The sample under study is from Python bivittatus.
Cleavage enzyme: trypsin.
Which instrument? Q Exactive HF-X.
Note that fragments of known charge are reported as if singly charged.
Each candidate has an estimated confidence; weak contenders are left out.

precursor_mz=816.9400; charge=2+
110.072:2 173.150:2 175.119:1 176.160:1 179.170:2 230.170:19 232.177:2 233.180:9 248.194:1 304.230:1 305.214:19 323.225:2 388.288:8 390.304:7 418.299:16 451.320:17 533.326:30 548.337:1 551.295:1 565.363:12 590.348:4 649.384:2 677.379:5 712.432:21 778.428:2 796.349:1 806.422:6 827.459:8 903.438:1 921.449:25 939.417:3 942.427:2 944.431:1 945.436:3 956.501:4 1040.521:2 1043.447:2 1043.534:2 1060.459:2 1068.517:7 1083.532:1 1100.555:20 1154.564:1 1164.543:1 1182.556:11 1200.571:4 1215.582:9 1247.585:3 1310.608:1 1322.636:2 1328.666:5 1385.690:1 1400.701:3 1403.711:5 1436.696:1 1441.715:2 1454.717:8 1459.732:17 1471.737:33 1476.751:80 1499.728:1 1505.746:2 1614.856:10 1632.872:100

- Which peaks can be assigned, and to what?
    305.214 cleaved tag
  390.304 a(1)
  418.299 b(1)
  451.320 y(1)
  533.326 b(2)
  548.337 y(2)-17
  565.363 y(2)
  590.348 b(3)
  649.384 a(4)
  677.379 b(4)
  712.432 y(3)
  778.428 a(5)
  806.422 b(5)
  827.459 y(4)
  903.438 b(6)-18
  921.449 b(6)
  956.501 y(5)
  1040.521 a(7)
  1043.534 y(6)
  1068.517 b(7)
  1083.532 y(7)-17
  1100.555 y(7)
  1154.564 a(8)
  1164.543 b(8)-18
  1182.556 b(8)
  1215.582 y(8)
  1632.872 prec

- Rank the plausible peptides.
  [TMTpro]-LDGSEDFNK[TMTpro]
Confidence in the match: almost certain